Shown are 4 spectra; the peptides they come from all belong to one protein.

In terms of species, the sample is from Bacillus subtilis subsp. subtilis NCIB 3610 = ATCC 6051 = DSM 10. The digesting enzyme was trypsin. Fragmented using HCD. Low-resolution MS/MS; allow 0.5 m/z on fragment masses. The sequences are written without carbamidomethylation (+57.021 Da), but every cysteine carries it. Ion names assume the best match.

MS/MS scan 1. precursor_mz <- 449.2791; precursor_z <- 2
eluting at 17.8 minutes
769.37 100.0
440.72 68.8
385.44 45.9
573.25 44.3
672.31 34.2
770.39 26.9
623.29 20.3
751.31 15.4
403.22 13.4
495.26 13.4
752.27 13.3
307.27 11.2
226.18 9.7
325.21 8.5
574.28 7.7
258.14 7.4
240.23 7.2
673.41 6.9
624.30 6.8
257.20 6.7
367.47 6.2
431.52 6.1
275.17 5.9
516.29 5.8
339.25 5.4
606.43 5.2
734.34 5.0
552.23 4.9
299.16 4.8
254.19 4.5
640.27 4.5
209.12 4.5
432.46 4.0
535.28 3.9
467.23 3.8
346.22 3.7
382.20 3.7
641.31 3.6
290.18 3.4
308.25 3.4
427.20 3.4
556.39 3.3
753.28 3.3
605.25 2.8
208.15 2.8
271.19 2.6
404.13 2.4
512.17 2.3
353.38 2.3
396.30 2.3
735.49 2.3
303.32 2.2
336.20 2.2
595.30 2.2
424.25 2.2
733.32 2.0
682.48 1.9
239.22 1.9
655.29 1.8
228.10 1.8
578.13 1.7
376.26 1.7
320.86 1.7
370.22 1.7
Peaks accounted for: 275.17 (y2 +QK), 346.22 (y3 +A), 403.22 (y4 +G), 516.29 (y5 +L), 573.25 (y6 +G), 672.31 (y7 +V), 769.37 (y8 +P), 385.44 (y8²⁺), 226.18 (b2 +KP), 325.21 (b3 +V), 382.20 (b4 +G), 495.26 (b5 +L), 552.23 (b6 +G), 623.29 (b7 +A), 751.31 (b8 +Q), 208.15 (b2-H2O), 209.12 (b2-NH3), 307.27 (b3-H2O), 535.28 (b6-NH3), 605.25 (b7-H2O), 734.34 (b8-NH3), 467.23 (a5), 595.30 (a7), 404.13 (y4 isotope), 574.28 (y6 isotope), 624.30 (b7 isotope), 673.41 (y7 isotope), 735.49 (b8-NH3 isotope), 770.39 (y8 isotope)
Best match: KPVGLGAQK, 0.99

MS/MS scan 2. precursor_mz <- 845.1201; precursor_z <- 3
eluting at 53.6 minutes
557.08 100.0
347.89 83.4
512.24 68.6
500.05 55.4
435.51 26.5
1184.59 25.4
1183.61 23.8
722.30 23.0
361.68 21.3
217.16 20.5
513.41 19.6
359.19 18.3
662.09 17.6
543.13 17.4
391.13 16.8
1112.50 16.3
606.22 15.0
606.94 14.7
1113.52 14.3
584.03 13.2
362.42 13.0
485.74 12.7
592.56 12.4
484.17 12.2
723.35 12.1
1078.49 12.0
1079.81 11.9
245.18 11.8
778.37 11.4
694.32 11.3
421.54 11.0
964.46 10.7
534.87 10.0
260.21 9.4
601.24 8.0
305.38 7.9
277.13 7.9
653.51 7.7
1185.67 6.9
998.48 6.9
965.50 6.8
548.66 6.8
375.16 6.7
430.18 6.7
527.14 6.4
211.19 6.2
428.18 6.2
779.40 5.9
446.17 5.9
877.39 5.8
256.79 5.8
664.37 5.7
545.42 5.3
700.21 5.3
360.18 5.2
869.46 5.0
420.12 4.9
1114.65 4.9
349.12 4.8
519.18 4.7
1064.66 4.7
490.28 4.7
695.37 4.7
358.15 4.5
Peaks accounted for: 260.21 (y2 +LK), 359.19 (y3 +V), 430.18 (y4 +A), 664.37 (y6 +SF), 778.37 (y7 +N), 877.39 (y8 +V), 964.46 (y9 +S), 1078.49 (y10 +N), 662.09 (y12²⁺ +PF), 375.16 (b3 +RAF), 512.24 (b4 +H), 256.79 (b4²⁺), 722.30 (b6 +PI), 361.68 (b6²⁺), 869.46 (b7 +F), 435.51 (b7²⁺), 998.48 (b8 +E), 500.05 (b8²⁺), 1112.50 (b9 +N), 557.08 (b9²⁺), 606.22 (b10²⁺ +V), 211.19 (b2-NH3), 358.15 (b3-NH3), 484.17 (a4), 694.32 (a6), 1183.61 (a10), 360.18 (y3 isotope), 513.41 (b4 isotope), 723.35 (b6 isotope), 779.40 (y7 isotope), 965.50 (y9 isotope), 1113.52 (b9 isotope)
Best match: RAFHPIFENVPFNSVNSFAVLK, 0.99

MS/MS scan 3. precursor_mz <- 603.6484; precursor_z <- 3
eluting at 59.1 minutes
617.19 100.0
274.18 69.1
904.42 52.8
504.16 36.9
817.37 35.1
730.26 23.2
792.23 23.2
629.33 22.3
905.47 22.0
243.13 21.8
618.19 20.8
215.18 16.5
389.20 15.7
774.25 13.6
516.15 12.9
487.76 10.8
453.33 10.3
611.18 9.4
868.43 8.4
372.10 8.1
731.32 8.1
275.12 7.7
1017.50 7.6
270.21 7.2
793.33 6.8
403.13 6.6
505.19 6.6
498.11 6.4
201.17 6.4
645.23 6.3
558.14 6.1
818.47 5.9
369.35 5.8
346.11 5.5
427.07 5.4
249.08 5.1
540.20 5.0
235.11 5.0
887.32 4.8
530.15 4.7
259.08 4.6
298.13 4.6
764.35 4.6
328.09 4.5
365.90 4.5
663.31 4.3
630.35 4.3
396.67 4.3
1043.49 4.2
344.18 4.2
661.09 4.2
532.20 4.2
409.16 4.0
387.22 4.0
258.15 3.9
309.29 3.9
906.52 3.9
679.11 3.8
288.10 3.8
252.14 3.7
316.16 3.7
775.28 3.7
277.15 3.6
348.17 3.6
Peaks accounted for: 274.18 (y2 +VR), 389.20 (y3 +D), 504.16 (y4 +D), 617.19 (y5 +I), 730.26 (y6 +I), 817.37 (y7 +S), 409.16 (y7²⁺), 904.42 (y8 +S), 1017.50 (y9 +L), 243.13 (b2 +IE), 372.10 (b3 +E), 558.14 (b5 +SV), 629.33 (b6 +A), 792.23 (b7 +Y), 453.33 (b8²⁺ +L), 611.18 (b6-H2O), 774.25 (b7-H2O), 487.76 (b9-H2O²⁺), 215.18 (a2), 344.18 (a3), 764.35 (a7), 505.19 (y4 isotope), 618.19 (y5 isotope), 630.35 (b6 isotope), 731.32 (y6 isotope), 775.28 (b7-H2O isotope), 793.33 (b7 isotope), 818.47 (y7 isotope)
Best match: IEESVAYLSSIIDDVR, 0.99

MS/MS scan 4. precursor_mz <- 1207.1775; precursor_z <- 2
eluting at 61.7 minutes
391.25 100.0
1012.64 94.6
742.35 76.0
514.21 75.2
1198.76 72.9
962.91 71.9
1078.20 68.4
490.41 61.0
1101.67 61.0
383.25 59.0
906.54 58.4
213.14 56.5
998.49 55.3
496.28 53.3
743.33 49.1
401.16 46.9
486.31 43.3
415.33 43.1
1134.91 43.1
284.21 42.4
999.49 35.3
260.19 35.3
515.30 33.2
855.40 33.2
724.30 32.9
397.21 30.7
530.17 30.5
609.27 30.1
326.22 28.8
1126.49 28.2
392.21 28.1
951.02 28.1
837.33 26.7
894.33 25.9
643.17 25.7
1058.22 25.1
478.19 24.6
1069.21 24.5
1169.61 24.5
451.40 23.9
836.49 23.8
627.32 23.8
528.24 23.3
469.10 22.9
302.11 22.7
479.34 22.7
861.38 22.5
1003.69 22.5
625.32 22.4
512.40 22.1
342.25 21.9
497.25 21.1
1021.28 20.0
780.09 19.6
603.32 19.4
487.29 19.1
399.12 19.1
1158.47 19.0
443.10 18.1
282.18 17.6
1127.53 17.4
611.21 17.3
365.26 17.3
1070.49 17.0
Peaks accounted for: 260.19 (y2 +LK), 391.25 (y3 +M), 490.41 (y4 +V), 603.32 (y5 +L), 861.38 (y7 +EE), 998.49 (y8 +H), 1126.49 (y9 +K), 780.09 (y13²⁺), 836.49 (y14²⁺ +I), 951.02 (y16²⁺ +LD), 213.14 (b2 +VL), 401.16 (b4 +ST), 514.21 (b5 +L), 627.32 (b6 +L), 742.35 (b7 +D), 855.40 (b8 +I), 282.18 (b3-H2O), 383.25 (b4-H2O), 496.28 (b5-H2O), 609.27 (b6-H2O), 724.30 (b7-H2O), 486.31 (a5), 392.21 (y3 isotope), 497.25 (b5-H2O isotope), 515.30 (b5 isotope), 999.49 (y8 isotope), 1127.53 (y9 isotope)
Best match: VLSTLLDIFGVEKHEELVMLK, 0.99

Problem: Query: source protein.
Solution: Uncharacterized protein YfmG (yfmG, O34722).

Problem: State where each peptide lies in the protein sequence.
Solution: IEESVAYLSSIIDDVR (118-133), KPVGLGAQK (141-149), VLSTLLDIFGVEKHEELVMLK (150-170), RAFHPIFENVPFNSVNSFAVLK (411-432).

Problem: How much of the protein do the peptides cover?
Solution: 68 of the 487 residues, or 14%.